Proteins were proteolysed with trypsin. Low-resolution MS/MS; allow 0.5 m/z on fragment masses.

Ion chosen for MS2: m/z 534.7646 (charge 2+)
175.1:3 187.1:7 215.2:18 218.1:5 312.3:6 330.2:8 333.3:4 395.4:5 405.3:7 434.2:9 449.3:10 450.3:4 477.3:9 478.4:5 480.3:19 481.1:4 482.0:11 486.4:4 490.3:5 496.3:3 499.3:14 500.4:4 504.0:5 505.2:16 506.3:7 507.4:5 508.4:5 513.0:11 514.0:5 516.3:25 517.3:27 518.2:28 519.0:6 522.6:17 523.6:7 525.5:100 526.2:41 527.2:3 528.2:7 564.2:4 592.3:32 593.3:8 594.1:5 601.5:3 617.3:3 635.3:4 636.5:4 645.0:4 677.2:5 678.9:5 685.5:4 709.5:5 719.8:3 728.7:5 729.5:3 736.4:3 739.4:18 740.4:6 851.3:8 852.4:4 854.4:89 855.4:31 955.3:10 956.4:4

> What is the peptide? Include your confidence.
LTDFSATDAK, probability 99%

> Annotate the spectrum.
m/z 187.1: a2
m/z 215.2: b2
m/z 218.1: y2
m/z 312.3: b3-18
m/z 330.2: b3
m/z 333.3: y3
m/z 434.2: y4
m/z 449.3: a4
m/z 477.3: b4
m/z 505.2: y5
m/z 506.3: y5 13C
m/z 525.5: p-18^2+
m/z 564.2: b5
m/z 592.3: y6
m/z 593.3: y6 13C
m/z 617.3: b6-18
m/z 635.3: b6
m/z 736.4: b7
m/z 739.4: y7
m/z 740.4: y7 13C
m/z 851.3: b8
m/z 852.4: b8 13C
m/z 854.4: y8
m/z 855.4: y8 13C
m/z 955.3: y9
m/z 956.4: y9 13C

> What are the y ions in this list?
y2, y3, y4, y5, y6, y7, y8 and y9.

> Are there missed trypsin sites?
None were missed.

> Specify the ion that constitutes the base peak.
m/z: 525.5 | Ion: p-18^2+ | Description: the whole peptide after loss of water